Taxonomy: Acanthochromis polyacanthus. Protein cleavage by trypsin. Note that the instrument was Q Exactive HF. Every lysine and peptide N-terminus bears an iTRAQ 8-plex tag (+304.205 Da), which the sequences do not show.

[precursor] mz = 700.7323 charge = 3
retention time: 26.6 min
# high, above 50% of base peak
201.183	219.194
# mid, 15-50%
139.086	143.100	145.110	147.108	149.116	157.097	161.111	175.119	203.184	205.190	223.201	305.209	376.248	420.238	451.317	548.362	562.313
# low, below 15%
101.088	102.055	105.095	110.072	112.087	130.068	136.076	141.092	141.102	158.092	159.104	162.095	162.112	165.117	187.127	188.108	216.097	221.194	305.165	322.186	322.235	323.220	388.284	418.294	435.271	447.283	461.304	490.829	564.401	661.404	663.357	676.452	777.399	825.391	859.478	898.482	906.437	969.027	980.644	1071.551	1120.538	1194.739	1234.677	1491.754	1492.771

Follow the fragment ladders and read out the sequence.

Precursor m/z 700.7323 at 3+ works out to 2099.175 Da neutral mass.

Series: y; read from: C-terminus; start: water plus a proton (19.018):
y1 175.119: +156.101 = R
y2 322.186: +147.067 = F
y3 435.271: +113.085 = L/I
y4 548.362: +113.091 = L/I
y5 980.644: +432.282 = K(+304.21)
y7 1194.739: +214.095 = possibly D + V
Subtracting the last y ion from MH+: 905.44 = an unassigned stretch

Stepping through the b ions from the N-terminus, beginning from a proton (1.007):
b1 376.248: +375.241 = A with the terminal +304.21
b2 447.283: +71.035 = A
b3 562.313: +115.030 = D
b4 663.357: +101.044 = T
b5 777.399: +114.042 = N
b6 906.437: +129.038 = E
b8 1120.538: +214.101 = possibly D + V

So far the sequence reads AADTNE[214.101]KLLFR, with masses in place of the unread parts. Any L could be I.

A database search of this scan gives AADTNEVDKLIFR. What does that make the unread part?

VD weighs 214.095, for the gap of 214.101.
Total: 2099.184 Da calculated, 2099.175 Da from the precursor.

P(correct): 0.99
What each peak is: y1 at 175.119, y2 at 322.186, y3 at 435.271, y4 at 548.362, y5 at 980.644, y5 2+ at 490.829, y7 at 1194.739, b1 at 376.248, b2 at 447.283, b3 at 562.313, b4 at 663.357, b5 at 777.399, b6 at 906.437, b8 at 1120.538, y1-NH3 at 158.092, y2-NH3 at 305.165, Imm-E at 102.055, Imm-R-NH3 at 112.087, cleaved tag at 305.209